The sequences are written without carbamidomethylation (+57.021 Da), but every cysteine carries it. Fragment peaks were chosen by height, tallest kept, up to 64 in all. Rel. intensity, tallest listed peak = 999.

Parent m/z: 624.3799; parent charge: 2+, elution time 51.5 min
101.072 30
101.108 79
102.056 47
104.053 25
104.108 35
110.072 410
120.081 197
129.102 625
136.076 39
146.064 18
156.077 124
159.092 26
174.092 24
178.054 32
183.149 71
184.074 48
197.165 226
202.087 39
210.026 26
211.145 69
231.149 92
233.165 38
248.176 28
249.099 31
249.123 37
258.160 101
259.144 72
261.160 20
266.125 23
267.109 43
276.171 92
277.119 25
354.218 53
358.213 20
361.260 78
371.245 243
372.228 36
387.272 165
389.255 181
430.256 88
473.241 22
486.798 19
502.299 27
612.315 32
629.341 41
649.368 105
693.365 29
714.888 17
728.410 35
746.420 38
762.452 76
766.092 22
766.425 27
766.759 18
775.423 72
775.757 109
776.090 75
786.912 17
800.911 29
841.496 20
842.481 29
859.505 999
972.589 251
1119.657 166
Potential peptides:
* KFLPLFDRVL (99%)
Calculated monoisotopic mass: 1246.7438 Da
Bonds covered: 7 of 9
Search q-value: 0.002
Observed mass: 1246.745 Da
Termini: one end was not made by the enzyme
Residues whose order the peaks leave open: R8-L10
Ion assignments:
| m/z | ion |
|---|---|
| 101.11 | a1 |
| 120.08 | imm. F |
| 183.15 | internal LP-CO |
| 211.15 | internal LP |
| 233.17 | internal FL-CO |
| 248.18 | a2 |
| 258.16 | b2-H2O |
| 259.14 | b2-NH3 |
| 261.16 | internal FL |
| 276.17 | b2 |
| 358.21 | internal FLP |
| 361.26 | a3 |
| 371.25 | b3-H2O |
| 372.23 | b3-NH3 |
| 387.27 | y3 |
| 389.26 | b3 |
| 430.26 | y7^2 |
| 473.24 | internal PLFD |
| 486.80 | y8^2 |
| 502.30 | y4 |
| 629.34 | internal PLFDR |
| 649.37 | y5 |
| 728.41 | internal PLFDRV |
| 762.45 | y6 |
| 841.50 | y7-H2O |
| 842.48 | y7-NH3 |
| 859.51 | y7 |
| 972.59 | y8 |
| 1119.66 | y9 |

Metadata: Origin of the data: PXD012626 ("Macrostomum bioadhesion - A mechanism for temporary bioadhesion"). The sample analysed here came from Macrostomum lignano. Experimental condition: strain: DV1; material: tail tissue; extract: deglycosylated. The digest was prepared with Lys-N. Setup: Q Exactive, HCD.